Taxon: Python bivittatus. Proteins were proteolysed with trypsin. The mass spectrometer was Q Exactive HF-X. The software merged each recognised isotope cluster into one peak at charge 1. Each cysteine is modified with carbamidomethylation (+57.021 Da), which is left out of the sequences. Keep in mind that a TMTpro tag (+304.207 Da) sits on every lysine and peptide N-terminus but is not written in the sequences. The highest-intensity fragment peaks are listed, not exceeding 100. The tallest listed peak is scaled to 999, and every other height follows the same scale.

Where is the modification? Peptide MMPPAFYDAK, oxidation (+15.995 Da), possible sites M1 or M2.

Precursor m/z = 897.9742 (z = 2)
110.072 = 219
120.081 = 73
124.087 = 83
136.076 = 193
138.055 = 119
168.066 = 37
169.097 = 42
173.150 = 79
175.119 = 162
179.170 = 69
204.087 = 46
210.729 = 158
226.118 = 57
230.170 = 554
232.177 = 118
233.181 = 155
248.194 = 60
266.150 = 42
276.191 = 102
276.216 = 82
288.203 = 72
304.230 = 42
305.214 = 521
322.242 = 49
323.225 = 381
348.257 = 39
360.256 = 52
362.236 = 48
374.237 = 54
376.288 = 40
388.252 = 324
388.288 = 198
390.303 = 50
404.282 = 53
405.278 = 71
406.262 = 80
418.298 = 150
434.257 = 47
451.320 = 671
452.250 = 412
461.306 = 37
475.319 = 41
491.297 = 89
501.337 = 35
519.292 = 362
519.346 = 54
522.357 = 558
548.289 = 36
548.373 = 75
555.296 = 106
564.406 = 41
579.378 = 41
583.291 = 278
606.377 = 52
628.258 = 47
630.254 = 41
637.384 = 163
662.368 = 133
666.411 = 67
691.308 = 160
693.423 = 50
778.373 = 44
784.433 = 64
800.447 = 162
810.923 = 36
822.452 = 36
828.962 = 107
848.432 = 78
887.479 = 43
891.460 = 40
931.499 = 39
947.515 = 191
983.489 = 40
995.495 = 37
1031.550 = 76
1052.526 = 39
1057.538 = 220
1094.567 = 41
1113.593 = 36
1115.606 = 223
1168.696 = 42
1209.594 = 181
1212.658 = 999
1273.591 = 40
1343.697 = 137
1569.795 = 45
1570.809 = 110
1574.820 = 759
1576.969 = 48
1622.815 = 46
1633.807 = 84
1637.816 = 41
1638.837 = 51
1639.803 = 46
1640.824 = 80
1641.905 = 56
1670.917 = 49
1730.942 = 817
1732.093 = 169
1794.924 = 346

Looking at b1 at 452.250 and y9 at 1343.697, the match is with M1, not with M2. site: M1 | peptide: M[+15.9949]MPPAFYDAK.

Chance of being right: 99%
Fragment ions: 120.081 is immonium F; 136.076 is immonium Y; 266.150 is internal PPA; 305.214 is cleaved tag; 451.320 is y1; 452.250 is b1; 519.292 is b2-CH4SO; 522.357 is y2; 555.296 is a2; 583.291 is b2; 637.384 is y3; 691.308 is internal PPAFYD; 784.433 is b5-CH4SO; 800.447 is y4; 848.432 is b5; 931.499 is b6-CH4SO; 947.515 is y5; 995.495 is b6; 1094.567 is b7-CH4SO; 1115.606 is y7; 1209.594 is b8-CH4SO; 1212.658 is y8; 1273.591 is b8; 1343.697 is y9